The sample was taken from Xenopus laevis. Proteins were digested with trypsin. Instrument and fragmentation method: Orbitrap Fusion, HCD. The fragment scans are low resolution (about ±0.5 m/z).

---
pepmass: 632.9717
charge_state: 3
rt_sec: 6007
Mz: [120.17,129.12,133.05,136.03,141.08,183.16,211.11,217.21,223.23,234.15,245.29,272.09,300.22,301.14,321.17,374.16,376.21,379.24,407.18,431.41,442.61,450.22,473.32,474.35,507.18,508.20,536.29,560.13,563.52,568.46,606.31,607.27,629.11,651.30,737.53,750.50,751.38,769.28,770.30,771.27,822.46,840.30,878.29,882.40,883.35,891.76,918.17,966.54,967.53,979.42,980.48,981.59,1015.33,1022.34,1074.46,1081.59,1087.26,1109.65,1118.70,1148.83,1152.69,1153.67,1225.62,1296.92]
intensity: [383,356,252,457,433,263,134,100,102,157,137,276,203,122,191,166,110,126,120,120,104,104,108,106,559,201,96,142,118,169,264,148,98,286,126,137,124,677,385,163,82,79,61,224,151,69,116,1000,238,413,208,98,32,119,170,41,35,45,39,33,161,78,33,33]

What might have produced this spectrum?
  YSQFMNFPIYVWSSK 99%

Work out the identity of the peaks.
120.17 imm. F, 129.12 y1-H2O, 136.03 imm. Y, 234.15 y2, 321.17 y3, 379.24 b3, 507.18 y4, 606.31 y5, 769.28 y6, 770.30 y6 iso1, 882.40 y7, 883.35 y7 iso1, 918.17 b7, 979.42 y8, 980.48 y8 iso1, 1015.33 b8, 1109.65 y9-NH3

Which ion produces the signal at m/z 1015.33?
mz=1015.33; ion=b8; description=the first 8 residues (YSQFMNFP), charge 1+